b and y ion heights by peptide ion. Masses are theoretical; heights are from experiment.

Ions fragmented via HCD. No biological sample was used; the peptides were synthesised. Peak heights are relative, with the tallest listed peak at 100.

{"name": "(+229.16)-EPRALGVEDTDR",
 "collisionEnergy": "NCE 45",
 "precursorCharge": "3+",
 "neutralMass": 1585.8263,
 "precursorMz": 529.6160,
 "mz_values": [175.119, 290.146, 306.687, 342.206, 359.213, 391.194, 398.748, 427.258, 456.266, 476.793, 506.221, 541.314, 598.827, 612.367, 614.818, 635.263, 649.351, 706.865, 734.332, 791.353, 853.509, 904.437, 975.474],
 "intensity_values": [100, 6, 16, 2, 62, 51, 1, 13, 4, 9, 13, 11, 22, 1, 20, 14, 1, 3, 6, 26, 2, 9, 12],
 "assignment": ["y(1)", "y(2)", "b(3)++", "b(4)++", "b(1)", "y(3)", "b(5)++", "b(6)++", "b(2)", "b(7)++", "y(4)", "b(8)++", "b(9)++", "b(3)", "y(11)++", "y(5)", "b(10)++", "b(11)++", "y(6)", "y(7)", "b(6)", "y(8)", "y(9)"]}

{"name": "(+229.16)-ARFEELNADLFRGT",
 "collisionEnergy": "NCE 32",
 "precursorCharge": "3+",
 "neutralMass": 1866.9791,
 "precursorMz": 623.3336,
 "mz_values": [120.066, 229.158, 367.213, 431.735, 480.257, 488.277, 545.298, 580.817, 593.341, 638.330, 694.872, 708.367, 768.406, 779.405, 893.448, 1006.532],
 "intensity_values": [5, 6, 17, 26, 11, 11, 24, 7, 57, 100, 29, 19, 6, 21, 16, 10],
 "assignment": ["y(1)", "b(2)++", "b(4)++", "b(5)++", "y(4)", "b(6)++", "b(7)++", "b(8)++", "y(5)", "b(9)++", "b(10)++", "y(6)", "b(11)++", "y(7)", "y(8)", "y(9)"]}

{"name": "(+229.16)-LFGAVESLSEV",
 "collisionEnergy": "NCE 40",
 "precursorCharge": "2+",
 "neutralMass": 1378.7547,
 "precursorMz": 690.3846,
 "mz_values": [118.086, 247.129, 334.161, 343.254, 490.323, 547.344, 618.381, 717.450, 846.492, 933.524, 1046.608],
 "intensity_values": [4, 1, 2, 22, 11, 21, 100, 58, 45, 26, 2],
 "assignment": ["y(1)", "y(2)", "y(3)", "b(1)", "b(2)", "b(3)", "b(4)", "b(5)", "b(6)", "b(7)", "b(8)"]}